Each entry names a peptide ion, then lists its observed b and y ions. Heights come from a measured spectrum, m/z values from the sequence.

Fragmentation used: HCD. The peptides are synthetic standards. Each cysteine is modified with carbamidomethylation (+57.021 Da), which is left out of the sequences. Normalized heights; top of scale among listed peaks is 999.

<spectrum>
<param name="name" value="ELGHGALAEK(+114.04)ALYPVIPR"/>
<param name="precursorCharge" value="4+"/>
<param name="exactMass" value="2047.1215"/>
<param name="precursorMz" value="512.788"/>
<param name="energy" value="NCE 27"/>
<mz_array>175.119 243.134 272.172 291.192 372.724 385.256 437.214 484.324 560.791 565.273 581.377 585.853 596.309 650.375 652.852 678.357 734.383 744.440 749.394 832.444 857.524 878.437 928.561</mz_array>
<intensity_array>60 20 230 779 30 370 30 300 30 60 999 30 40 30 80 100 100 90 60 40 30 90 30</intensity_array>
<annotation>"y1" "b2" "y2" "y5^2" "y6^2" "y3" "b4" "y4" "b10^2" "b6" "y5" "y9^2" "b11^2" "y10^2" "b12^2" "b7" "b13^2" "y6" "b8" "b15^2" "y7" "b9" "y8"</annotation>
</spectrum>

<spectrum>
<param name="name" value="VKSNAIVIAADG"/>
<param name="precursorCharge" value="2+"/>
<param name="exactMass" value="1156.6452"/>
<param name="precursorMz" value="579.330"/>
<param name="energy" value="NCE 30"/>
<mz_array>191.066 228.171 262.103 307.187 315.203 333.140 356.721 413.263 429.246 446.225 448.782 500.283 529.796 545.293 613.367 712.435 825.519 896.556 967.594</mz_array>
<intensity_array>929 70 260 30 20 250 230 270 10 140 180 110 40 80 400 999 639 400 190</intensity_array>
<annotation>"y2" "b2" "y3" "b6^2" "b3" "y4" "b7^2" "b8^2" "b4" "y5" "b9^2" "b5" "y11^2" "y6" "b6" "b7" "b8" "b9" "b10"</annotation>
</spectrum>

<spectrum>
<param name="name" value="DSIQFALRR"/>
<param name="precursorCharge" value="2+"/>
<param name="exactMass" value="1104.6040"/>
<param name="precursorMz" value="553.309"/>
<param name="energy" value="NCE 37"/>
<mz_array>175.119 203.066 258.174 316.150 331.220 331.708 395.738 444.209 444.304 452.280 495.796 515.341 591.277 662.410 790.468 931.500</mz_array>
<intensity_array>999 260 30 70 40 90 210 40 30 130 629 70 10 90 70 40</intensity_array>
<annotation>"y1" "b2" "y4^2" "b3" "y2" "y5^2" "y6^2" "b4" "y3" "y7^2" "y8^2" "y4" "b5" "y5" "y6" "b8"</annotation>
</spectrum>

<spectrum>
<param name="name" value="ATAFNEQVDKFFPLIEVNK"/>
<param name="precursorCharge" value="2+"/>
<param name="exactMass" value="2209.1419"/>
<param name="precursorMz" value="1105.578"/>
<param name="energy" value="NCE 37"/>
<mz_array>147.113 173.092 244.129 261.156 360.224 391.198 489.267 505.241 602.351 634.283 715.435 748.364 762.342 812.488 861.410 959.556 976.437 1104.532 1106.625 1251.600 1349.746 1398.669 1448.815 1721.890</mz_array>
<intensity_array>270 162 594 999 405 95 419 81 175 189 40 122 122 554 149 122 67 54 122 162 67 108 54 40</intensity_array>
<annotation>"y1" "b2" "b3" "y2" "y3" "b4" "y4" "b5" "y5" "b6" "y6" "b13^2" "b7" "y7" "b8" "y8" "b9" "b10" "y9" "b11" "y11" "b12" "y12" "b15"</annotation>
</spectrum>